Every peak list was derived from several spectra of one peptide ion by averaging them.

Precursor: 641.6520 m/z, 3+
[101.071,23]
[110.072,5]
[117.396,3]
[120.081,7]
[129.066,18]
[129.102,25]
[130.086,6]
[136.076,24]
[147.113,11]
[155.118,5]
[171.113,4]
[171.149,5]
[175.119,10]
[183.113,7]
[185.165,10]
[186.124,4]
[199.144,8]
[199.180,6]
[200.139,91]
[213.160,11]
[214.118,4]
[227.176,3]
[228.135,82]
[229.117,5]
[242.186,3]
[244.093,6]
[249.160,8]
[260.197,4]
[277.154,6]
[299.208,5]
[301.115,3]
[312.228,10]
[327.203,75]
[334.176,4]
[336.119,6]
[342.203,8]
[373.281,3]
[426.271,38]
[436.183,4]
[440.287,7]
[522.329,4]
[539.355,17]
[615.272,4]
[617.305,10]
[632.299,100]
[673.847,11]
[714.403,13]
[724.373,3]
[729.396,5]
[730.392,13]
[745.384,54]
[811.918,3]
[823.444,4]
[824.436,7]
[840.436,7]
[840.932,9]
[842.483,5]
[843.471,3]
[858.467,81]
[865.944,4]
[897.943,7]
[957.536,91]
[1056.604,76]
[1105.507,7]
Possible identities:
  GADGYLLKDM[+15.9949]EPEDLLK	near certain
Chemical formula: C84H135N19O30S | Explained intensity: 19% | Source protein: Nitrate/nitrite response regulator protein NarL (narL, P0AF28)
Matched peaks: y(1) = 147.113, y(2) = 260.197, y(3) = 373.281, y(6) = 714.403, y(9) = 1105.507, y(10)++ = 617.305, y(11)++ = 673.847, y(12)++ = 730.392, y(13)++ = 811.918, y(14)++ = 840.436, y(15)++ = 897.943, b(2) = 129.066, b(3) = 244.093, b(4) = 301.115, y(1)-H2O = 129.102, y(1)-NH3 = 130.086, y(2)-H2O = 242.186, y(15)-CH4SO++ = 865.944, a(2) = 101.071, imm Y = 136.076, y(14)++ isotope = 840.932

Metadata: Species: Escherichia coli. Spectra were acquired by HCD fragmentation.